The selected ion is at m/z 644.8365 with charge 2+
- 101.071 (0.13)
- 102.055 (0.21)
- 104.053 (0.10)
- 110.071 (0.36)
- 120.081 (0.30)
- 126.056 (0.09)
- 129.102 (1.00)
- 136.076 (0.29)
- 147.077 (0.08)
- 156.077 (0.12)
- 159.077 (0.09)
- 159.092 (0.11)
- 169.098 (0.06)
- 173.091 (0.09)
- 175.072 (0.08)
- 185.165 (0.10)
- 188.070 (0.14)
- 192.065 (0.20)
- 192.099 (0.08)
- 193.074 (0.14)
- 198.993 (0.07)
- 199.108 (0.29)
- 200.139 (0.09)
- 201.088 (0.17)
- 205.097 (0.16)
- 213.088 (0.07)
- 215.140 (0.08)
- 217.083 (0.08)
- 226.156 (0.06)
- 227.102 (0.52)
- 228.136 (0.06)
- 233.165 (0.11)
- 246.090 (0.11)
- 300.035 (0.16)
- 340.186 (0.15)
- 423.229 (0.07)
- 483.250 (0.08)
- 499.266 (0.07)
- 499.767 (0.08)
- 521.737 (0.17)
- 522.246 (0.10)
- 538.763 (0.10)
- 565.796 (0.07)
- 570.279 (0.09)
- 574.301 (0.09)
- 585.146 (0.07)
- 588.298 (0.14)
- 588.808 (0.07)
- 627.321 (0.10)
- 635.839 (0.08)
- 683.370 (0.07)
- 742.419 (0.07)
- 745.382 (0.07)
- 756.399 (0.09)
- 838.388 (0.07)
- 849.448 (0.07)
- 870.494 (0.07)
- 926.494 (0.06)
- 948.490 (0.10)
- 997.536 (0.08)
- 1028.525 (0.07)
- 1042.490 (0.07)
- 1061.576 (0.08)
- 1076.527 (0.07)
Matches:
  PELTELDKAVSS (very strong)
Formula: C55H93N13O22; Precursor mass error: +2.0 ppm; Matched intensity: 24%; Bond coverage: 6 of 11; From protein: Nascent polypeptide-associated complex subunit alpha (LOC103517572, A0A3Q0JEI0); Protein positions: 2-13; Species: Diaphorina citri; Measured neutral mass: 1287.658 Da
Assigned peaks: 227.10 b2, 340.19 b3, 570.28 b5, 683.37 b6, 926.49 b8, 997.54 b9, 499.27 b9 2+, 175.07 y2-H2O, 588.30 y6-H2O, 423.23 b4-H2O, 199.11 a2, 635.84 prec-H2O 2+, 102.06 imm E, 499.77 b9 2+ iso1

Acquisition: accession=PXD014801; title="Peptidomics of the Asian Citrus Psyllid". Sampled organism(s): Diaphorina citri. A protease was not used on the sample before the peptides were measured. MS/MS acquired on Orbitrap Fusion Lumos.